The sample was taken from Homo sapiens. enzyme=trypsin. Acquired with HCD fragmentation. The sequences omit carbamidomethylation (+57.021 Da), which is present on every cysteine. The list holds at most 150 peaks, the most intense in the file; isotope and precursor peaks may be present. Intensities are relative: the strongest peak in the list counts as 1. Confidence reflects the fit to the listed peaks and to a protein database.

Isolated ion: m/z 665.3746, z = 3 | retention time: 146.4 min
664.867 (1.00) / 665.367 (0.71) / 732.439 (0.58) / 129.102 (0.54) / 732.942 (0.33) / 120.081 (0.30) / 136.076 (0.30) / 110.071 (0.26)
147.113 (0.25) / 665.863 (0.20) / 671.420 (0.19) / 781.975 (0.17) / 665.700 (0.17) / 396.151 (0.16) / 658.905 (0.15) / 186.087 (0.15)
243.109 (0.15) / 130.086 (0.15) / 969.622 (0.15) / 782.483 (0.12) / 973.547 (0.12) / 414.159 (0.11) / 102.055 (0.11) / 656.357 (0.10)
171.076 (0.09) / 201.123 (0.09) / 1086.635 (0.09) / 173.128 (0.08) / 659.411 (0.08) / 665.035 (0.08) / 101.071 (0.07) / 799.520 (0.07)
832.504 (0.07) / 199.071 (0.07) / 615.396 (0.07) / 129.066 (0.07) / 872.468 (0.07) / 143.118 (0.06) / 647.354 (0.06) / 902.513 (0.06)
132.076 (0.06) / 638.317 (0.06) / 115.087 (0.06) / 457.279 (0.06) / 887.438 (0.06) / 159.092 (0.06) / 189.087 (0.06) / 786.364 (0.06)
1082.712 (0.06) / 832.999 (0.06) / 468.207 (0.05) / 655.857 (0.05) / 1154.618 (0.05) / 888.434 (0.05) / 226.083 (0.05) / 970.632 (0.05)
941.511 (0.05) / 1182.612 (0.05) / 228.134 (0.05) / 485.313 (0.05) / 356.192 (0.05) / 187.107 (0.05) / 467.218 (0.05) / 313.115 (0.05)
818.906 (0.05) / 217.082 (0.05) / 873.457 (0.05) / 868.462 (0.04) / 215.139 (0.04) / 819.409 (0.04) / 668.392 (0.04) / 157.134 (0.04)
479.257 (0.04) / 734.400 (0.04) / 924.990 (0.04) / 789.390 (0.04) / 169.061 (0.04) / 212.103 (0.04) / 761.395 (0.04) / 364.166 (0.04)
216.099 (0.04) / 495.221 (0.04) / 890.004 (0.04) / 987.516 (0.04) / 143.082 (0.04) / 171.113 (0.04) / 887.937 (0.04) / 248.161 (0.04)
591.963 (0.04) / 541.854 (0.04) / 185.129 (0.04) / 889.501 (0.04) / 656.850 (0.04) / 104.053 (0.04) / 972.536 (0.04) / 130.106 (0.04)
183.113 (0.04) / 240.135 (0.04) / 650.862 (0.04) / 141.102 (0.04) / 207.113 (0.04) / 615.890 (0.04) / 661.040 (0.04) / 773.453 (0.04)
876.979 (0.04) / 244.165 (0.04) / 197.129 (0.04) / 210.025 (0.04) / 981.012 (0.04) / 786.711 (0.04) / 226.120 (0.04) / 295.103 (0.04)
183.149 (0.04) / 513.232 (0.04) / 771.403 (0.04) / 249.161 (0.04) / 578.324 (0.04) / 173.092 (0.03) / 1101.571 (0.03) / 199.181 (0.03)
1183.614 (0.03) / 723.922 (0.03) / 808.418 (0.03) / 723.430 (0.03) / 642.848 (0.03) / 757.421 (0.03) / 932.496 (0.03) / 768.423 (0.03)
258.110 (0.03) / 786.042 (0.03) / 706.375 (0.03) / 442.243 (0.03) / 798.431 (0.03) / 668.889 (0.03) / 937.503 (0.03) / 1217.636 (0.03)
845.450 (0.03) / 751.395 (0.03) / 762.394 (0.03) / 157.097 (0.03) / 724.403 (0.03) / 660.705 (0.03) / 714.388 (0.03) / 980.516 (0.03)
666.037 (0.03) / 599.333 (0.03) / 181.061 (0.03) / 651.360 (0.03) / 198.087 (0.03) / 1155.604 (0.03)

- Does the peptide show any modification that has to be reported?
  Nope.

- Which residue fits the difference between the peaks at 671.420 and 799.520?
  A residue mass of 128.095, that of lysine (K), matches the observed gap of 128.100.

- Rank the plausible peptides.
  1) ESNTVFSFLGLKPRLASK [high]

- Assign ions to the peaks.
  - 102.06: a1
- 120.08: immonium F
- 129.10: y1-H2O
- 130.09: y1-NH3
- 130.11: y1-H2O iso1
- 147.11: y1
- 189.09: a2
- 199.07: b2-H2O
- 201.12: y4-NH3++
- 217.08: b2
- 313.12: b3-H2O
- 414.16: b4-H2O
- 485.31: y9++
- 513.23: b5-H2O
- 541.85: y10++
- 615.40: y11++
- 658.91: y12++
- 659.41: y12++ iso1
- 671.42: y6
- 723.43: y13-H2O++
- 723.92: y13-NH3++
- 732.44: y13++
- 732.94: y13++ iso1
- 773.45: y14-NH3++
- 781.98: y14++
- 782.48: y14++ iso1
- 799.52: y7
- 832.50: y15++
- 833.00: y15++ iso1
- 872.47: b16-NH3++
- 969.62: y9
- 970.63: y9 iso1
- 1082.71: y10

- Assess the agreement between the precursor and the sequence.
  That is an error of +1.2 ppm, since the calculated m/z is 665.3738.